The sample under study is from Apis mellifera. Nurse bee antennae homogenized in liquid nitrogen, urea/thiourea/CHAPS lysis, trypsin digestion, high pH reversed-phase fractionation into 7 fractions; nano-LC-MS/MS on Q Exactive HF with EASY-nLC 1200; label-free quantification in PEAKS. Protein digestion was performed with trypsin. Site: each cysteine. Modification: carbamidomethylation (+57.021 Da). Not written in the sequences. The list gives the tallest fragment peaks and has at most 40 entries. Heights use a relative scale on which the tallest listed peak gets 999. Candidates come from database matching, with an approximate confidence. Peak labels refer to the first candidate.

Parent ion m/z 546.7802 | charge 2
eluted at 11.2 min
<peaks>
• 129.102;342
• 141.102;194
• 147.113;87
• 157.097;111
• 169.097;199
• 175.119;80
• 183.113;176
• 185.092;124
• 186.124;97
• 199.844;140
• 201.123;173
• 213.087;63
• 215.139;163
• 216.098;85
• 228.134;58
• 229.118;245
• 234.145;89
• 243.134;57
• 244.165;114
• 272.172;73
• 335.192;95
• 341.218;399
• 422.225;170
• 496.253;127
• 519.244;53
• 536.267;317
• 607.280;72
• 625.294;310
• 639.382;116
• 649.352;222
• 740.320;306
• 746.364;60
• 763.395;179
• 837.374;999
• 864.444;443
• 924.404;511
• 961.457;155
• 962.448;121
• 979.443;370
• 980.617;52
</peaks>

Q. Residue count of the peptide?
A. Residue count: 10.

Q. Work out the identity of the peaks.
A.
m/z 129.102: y1-H2O
m/z 147.113: y1
m/z 201.123: a2
m/z 229.118: b2
m/z 234.145: y2
m/z 335.192: y3
m/z 422.225: y4
m/z 519.244: y5-NH3
m/z 536.267: y5
m/z 649.352: y6
m/z 746.364: y7-NH3
m/z 763.395: y7
m/z 864.444: y8
m/z 961.457: y9-H2O
m/z 962.448: y9-NH3

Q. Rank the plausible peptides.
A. IDTNLNSTSK (prob. 0.99)
Further peaks fit a co-eluting peptide: APSPDETYGR [z=2] - b2 169.097, y1 175.119, y4 496.253, y5 625.294, y6 740.320, y7 837.374, y8 924.404